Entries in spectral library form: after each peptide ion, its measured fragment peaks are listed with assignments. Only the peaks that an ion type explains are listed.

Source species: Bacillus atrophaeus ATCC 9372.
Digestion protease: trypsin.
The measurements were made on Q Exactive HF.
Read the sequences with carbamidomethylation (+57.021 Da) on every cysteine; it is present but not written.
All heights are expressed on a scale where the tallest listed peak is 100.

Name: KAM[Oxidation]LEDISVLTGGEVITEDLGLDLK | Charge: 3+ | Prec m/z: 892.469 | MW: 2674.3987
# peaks
187.071 : 6 internal GE | 201.123 : 6 internal IS | 215.138 : 5 internal LT | 216.097 : 5 internal TGG | 229.119 : 6 internal DI | 244.092 : 8 internal GGE
260.196 : 12 y2 | 286.140 : 6 internal GEV | 345.139 : 11 internal TGGE | 375.222 : 15 y3 | 443.721 : 5 b8-H2O(2+) | 444.211 : 6 b8-NH3(2+)
488.308 : 7 y4 | 493.251 : 10 b9-H2O(2+) | 545.329 : 19 y5 | 558.804 : 6 b10(2+) | 600.316 : 5 b11-H2O(2+) | 609.323 : 12 b11(2+)
628.831 : 7 b12-H2O(2+) | 629.324 : 6 b12-NH3(2+) | 657.335 : 5 b13-H2O(2+) | 658.418 : 16 y6 | 666.346 : 7 b13(2+) | 704.327 : 7 b6
721.861 : 5 b14-H2O(2+) | 730.871 : 6 b14(2+) | 773.444 : 16 y7 | 817.413 : 16 b7 | 886.432 : 18 b8-H2O | 902.483 : 21 y8
904.445 : 18 b8 | 939.511 : 5 b9-CH4SO | 985.506 : 14 b9-H2O | 1003.521 : 100 b9 | 1052.595 : 5 b10-CH4SO | 1098.593 : 7 b10-H2O
1116.608 : 82 b10 | 1215.681 : 19 y11 | 1217.649 : 10 b11 | 1344.722 : 5 y12 | 1401.748 : 8 y13 | 1458.767 : 15 y14
1460.737 : 12 b14 | 1559.817 : 13 b15
Match confidence: 90%

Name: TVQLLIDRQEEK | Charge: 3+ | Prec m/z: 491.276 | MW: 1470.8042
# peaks
129.102 : 48 y1-H2O | 130.086 : 26 y1-NH3 | 147.113 : 44 y1 | 173.128 : 100 a2 | 201.122 : 16 b2 | 258.144 : 11 y2-H2O
276.155 : 9 y2 | 341.216 : 4 internal VQL | 515.777 : 11 y8(2+) | 572.319 : 19 y9(2+) | 627.348 : 18 y10-H2O(2+) | 627.841 : 36 y10-NH3(2+)
636.351 : 22 y10(2+) | 689.359 : 6 y5 | 804.381 : 8 y6 | 917.459 : 17 y7 | 1030.557 : 19 y8
Match confidence: 99%